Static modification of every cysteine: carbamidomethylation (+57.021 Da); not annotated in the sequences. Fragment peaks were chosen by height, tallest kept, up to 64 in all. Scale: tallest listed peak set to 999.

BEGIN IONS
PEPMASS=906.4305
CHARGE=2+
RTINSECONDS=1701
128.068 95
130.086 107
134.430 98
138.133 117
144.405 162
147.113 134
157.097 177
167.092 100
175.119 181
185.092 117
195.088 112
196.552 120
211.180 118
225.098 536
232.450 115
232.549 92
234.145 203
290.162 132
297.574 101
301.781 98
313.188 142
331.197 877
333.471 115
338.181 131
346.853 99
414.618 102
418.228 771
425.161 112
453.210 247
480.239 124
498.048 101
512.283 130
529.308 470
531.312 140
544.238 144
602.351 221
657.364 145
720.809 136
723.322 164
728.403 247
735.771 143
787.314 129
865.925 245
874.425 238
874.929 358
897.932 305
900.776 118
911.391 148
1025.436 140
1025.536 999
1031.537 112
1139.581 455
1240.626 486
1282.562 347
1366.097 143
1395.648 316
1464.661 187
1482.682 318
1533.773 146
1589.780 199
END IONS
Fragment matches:
- 175.119: y1 +R
- 529.308: y5
- 657.364: y6 +Q
- 728.403: y7 +A
- 1025.536: y10 +PAE
- 1139.581: y11 +N
- 1240.626: y12 +T
- 1533.773: y15 +VGH
- 787.314: b7
- 512.283: y5-NH3
- 723.322: b7-CH4SO
- 874.425: parent-CH4SO++
- 874.929: parent-CH4SO++ 13C
Suggested sequence: M[Oxidation]MVGHTNPAEAQPGTVR [weak, 55%] / MM[Oxidation]VGHTNPAEAQPGTVR [weak, 45%]
Localization is not certain.
Taxon: Sparus aurata

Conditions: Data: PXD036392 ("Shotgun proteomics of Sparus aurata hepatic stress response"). Sample origin: Sparus aurata. The sample: material: liver; trial: net handling; time: 45 days. The sample was digested using trypsin. The peptides were measured on Q Exactive.